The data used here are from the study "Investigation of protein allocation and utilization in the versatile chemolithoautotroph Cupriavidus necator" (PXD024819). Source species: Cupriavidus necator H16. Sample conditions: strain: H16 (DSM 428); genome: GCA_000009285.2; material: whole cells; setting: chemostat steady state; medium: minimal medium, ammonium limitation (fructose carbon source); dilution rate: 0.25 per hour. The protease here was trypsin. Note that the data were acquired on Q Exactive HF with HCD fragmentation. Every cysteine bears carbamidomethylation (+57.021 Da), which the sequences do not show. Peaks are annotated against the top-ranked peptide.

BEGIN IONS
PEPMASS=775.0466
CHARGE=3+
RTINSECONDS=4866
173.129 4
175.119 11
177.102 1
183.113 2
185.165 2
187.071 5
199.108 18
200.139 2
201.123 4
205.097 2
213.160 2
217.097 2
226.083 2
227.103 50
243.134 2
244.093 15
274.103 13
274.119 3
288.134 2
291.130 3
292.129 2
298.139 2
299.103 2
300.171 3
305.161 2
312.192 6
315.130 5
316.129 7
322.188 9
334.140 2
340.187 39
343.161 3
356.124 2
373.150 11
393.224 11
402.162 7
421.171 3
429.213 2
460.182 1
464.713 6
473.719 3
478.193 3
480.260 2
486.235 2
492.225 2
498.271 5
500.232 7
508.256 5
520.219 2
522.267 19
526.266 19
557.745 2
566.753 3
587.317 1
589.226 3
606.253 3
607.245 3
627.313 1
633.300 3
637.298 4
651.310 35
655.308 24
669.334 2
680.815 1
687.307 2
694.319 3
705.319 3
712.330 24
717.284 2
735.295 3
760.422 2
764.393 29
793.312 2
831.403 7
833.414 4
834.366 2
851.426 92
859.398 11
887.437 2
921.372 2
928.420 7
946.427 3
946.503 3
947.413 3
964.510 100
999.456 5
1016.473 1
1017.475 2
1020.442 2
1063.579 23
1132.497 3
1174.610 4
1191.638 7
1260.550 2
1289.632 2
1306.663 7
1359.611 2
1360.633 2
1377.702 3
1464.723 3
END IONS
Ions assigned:
y1+ 175.119
y2+ 322.188
y3+ 393.224
y4+ 522.267
y5+ 651.310
y6+ 764.393
y7+ 851.426
y8+ 964.510
y9+ 1063.579
y10+ 1191.638
y11+ 1306.663
y12+ 1377.702
y13+ 1464.723
b2+ 227.103
b3+ 340.187
b4+ 526.266
b5+ 655.308
b6+ 712.330
b7+ 859.398
b8+ 946.427
b9+ 1017.475
b10+ 1132.497
b11+ 1260.550
b12+ 1359.611
y2-NH3+ 305.161
y5-H2O+ 633.300
y7-H2O+ 833.414
y8-H2O+ 946.503
y10-NH3+ 1174.610
y10-H2O++ 587.317
y11-NH3+ 1289.632
b4-H2O+ 508.256
b5-H2O+ 637.298
b6-H2O+ 694.319
b8-H2O+ 928.420
b9-H2O+ 999.456
a2+ 199.108
a3+ 312.192
a4+ 498.271
a5+ 627.313
a7+ 831.403
int. LS-CO 173.129
int. GF-CO 177.102
int. LS-H2O 183.113
int. VL-CO 185.165
int. EG 187.071
int. LS 201.123
int. GF 205.097
int. VL 213.160
int. LE 243.134
int. DQ 244.093
int. SAD 274.103
int. GFS-H2O 274.119
int. WE-CO 288.134
int. GFS 292.129
int. LW 300.171
int. ADQ 315.130
int. WE 316.129
int. EGF 334.140
int. DQV 343.161
int. WEG 373.150
int. SADQ 402.162
int. EGFS 421.171
int. LWE 429.213
int. LWEG 486.235
int. WEGF 520.219
Likeliest peptide: [Delta:H(2)C(2)]-EALWEGFSADQVLSLEEAFR
Confidence: 0.90
Runners-up: none close
PTMs: an acetaldehyde adduct on the N-terminus
Monoisotopic mass: 2322.1168 Da
Backbone bonds with an ion: 18 of 19
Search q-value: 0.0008
Protein match: DUF1488 domain-containing protein (H16_A1365, Q0KBX0)
Neutral mass: 2322.118 Da